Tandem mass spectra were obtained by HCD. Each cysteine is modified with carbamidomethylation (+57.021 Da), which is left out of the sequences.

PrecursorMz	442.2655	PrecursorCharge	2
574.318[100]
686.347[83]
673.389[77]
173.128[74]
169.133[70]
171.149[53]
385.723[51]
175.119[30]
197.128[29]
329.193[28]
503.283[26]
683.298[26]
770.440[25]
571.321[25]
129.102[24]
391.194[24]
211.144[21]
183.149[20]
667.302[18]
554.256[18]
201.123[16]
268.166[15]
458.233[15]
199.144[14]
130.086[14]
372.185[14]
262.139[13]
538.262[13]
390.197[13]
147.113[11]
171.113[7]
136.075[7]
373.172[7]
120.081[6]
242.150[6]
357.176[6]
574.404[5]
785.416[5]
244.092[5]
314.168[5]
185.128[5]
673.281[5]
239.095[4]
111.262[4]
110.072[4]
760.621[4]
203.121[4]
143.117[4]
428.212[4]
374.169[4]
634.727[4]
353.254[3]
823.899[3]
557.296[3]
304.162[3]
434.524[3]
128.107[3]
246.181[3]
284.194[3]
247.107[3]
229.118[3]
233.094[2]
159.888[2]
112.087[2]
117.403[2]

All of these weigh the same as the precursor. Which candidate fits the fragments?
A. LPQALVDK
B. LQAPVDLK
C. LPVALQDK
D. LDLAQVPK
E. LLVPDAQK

LPVALQDK, candidate C. Matches (b and y ions) = 6 for A, 4 for B, 9 for C, 4 for D and 3 for E.

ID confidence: 0.99
Peak labels: {"y5": 574.318, "y6": 673.389, "y7^2": 385.723, "y4": 503.283, "y7": 770.440, "y1-18": 129.102, "b2": 211.144, "a2": 183.149, "int PVA": 268.166, "y1-17": 130.086, "y3-18": 372.185, "y2": 262.139, "y3": 390.197, "y1": 147.113, "y3-17": 373.172, "int LQD": 357.176, "int ALQD": 428.212, "y5-17": 557.296}